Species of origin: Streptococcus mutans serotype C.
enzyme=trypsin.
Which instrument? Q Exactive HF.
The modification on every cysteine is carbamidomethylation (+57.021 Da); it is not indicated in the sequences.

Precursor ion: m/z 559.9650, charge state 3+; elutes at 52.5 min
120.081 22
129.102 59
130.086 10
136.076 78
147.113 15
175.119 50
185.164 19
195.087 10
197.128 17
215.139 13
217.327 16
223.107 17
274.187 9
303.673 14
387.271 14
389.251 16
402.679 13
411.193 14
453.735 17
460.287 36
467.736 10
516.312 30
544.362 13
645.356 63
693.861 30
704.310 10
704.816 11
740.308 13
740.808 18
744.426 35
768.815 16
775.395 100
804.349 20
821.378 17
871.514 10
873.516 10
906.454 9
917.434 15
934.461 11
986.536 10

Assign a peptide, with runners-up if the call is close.
KYERDEIVEELVR
How sure: 0.99

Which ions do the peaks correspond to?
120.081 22 unassigned
129.102 59 unassigned
130.086 10 unassigned
136.076 78 imm(Y)
147.113 15 unassigned
175.119 50 y1
185.164 19 unassigned
195.087 10 unassigned
197.128 17 unassigned
215.139 13 unassigned
217.327 16 unassigned
223.107 17 unassigned
274.187 9 y2
303.673 14 unassigned
387.271 14 y3
389.251 16 unassigned
402.679 13 b6-NH3^2+
411.193 14 b6^2+
453.735 17 unassigned
460.287 36 unassigned
467.736 10 b7^2+
516.312 30 y4
544.362 13 unassigned
645.356 63 y5
693.861 30 y11^2+
704.310 10 unassigned
704.816 11 unassigned
740.308 13 unassigned
740.808 18 unassigned
744.426 35 y6
768.815 16 unassigned
775.395 100 y12^2+
804.349 20 b6-NH3
821.378 17 b6
871.514 10 unassigned
873.516 10 unassigned
906.454 9 unassigned
917.434 15 b7-NH3
934.461 11 b7
986.536 10 unassigned

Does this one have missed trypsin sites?
2 found, after K1 and R4.